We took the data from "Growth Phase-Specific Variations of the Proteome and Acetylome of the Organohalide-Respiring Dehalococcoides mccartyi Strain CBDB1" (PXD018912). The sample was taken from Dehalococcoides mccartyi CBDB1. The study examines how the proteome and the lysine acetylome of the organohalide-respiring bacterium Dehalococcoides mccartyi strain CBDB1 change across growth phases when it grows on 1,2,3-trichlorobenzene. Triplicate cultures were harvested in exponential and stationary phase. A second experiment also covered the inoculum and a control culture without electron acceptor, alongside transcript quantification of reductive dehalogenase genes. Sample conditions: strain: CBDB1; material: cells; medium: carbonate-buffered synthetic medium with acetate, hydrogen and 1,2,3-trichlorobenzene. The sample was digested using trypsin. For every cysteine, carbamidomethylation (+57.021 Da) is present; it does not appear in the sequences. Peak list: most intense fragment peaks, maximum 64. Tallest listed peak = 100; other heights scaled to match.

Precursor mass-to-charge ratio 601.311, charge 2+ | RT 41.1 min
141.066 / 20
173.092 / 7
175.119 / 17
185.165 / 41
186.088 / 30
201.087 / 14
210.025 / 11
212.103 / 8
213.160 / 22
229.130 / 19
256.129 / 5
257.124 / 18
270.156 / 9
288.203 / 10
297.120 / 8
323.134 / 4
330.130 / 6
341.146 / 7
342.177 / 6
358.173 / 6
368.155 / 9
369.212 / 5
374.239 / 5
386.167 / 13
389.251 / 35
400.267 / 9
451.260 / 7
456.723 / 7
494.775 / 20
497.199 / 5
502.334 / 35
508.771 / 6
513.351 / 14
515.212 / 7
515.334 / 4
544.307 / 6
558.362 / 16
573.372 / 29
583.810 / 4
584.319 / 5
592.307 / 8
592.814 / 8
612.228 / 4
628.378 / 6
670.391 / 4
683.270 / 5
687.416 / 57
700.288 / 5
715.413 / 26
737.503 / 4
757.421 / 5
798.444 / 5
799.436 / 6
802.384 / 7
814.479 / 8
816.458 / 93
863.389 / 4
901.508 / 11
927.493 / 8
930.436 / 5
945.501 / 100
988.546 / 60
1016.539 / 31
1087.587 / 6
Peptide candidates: {"GGAAEENALTLR": "99%"}
PTMs: none
Molecular formula: C49H84N16O19
Explained intensity: 61%
Bond coverage: 9 of 11
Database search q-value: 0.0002
Neutral mass: 1200.607 Da
Order taken from the database: G1-A3
Assignments: int. AE-CO = 173.092, y1 = 175.119, b3 = 186.088, int. AE = 201.087, a4 = 229.130, b4 = 257.124, y2 = 288.203, int. AEE = 330.130, a5 = 358.173, b5-H2O = 368.155, b5 = 386.167, y3 = 389.251, b6-H2O = 497.199, y4 = 502.334, y9^2 = 508.771, b6 = 515.212, y5 = 573.372, precursor-H2O^2 = 592.307, precursor-H2O^2 M+1 = 592.814, b7-NH3 = 612.228, y6-NH3 = 670.391, b8-NH3 = 683.270, y6 = 687.416, b8 = 700.288, y7-H2O = 798.444, y7-NH3 = 799.436, y7 = 816.458, y8-H2O = 927.493, y8 = 945.501, y9 = 1016.539